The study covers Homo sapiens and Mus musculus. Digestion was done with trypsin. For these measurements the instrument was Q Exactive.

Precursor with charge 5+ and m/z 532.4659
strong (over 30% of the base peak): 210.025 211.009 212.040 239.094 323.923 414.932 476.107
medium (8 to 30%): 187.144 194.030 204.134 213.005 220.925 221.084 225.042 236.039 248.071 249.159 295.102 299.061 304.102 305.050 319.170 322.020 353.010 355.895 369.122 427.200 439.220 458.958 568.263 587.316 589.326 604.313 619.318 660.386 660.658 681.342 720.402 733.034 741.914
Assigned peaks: y4 568.263, y5 681.342, y3 439.220, y19^3+ 733.034, b2 248.071
Likeliest peptide: SC(+57.02)TLARDPTTGKHKGYGFIEYEK (about even)